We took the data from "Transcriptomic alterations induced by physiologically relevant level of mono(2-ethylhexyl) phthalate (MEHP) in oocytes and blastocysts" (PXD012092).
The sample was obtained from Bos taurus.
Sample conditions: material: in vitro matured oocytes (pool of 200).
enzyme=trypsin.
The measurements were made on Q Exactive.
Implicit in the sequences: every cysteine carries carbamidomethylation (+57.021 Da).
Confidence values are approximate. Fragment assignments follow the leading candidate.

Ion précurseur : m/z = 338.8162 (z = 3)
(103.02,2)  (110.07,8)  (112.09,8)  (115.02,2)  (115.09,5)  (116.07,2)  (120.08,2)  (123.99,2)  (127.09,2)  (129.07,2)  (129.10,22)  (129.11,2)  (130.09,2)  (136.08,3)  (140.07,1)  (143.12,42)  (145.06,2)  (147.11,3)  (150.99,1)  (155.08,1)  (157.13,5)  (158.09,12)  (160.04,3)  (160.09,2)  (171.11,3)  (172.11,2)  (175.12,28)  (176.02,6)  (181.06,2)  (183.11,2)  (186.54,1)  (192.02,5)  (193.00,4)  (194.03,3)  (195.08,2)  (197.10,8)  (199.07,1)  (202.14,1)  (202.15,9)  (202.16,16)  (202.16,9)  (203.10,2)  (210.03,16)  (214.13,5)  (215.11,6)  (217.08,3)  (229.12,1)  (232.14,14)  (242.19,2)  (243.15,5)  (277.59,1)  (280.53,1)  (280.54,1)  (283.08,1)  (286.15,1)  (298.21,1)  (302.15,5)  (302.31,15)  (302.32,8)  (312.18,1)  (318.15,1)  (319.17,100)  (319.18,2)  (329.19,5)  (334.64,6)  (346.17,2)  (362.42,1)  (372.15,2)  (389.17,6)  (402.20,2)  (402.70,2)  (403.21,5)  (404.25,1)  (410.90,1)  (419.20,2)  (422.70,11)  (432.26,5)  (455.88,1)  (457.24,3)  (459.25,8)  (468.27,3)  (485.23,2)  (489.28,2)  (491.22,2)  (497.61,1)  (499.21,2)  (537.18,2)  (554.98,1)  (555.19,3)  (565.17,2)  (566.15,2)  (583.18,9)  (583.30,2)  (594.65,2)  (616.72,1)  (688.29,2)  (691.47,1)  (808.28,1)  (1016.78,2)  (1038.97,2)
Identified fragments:
- 175.12: y(1) +R
- 232.14: y(2) +G
- 319.17: y(3) +S
- 160.09: y(3)^2
- 158.09: y(1)-NH3
- 214.13: y(2)-H2O
- 215.11: y(2)-NH3
- 302.15: y(3)-NH3
- 389.17: y(4)-NH3
- 112.09: imm(R-NH3)
- 120.08: imm(F)
Candidate peptides:
#1 ADFSGMSSGR: low
Neutral mass: 1013.427 Da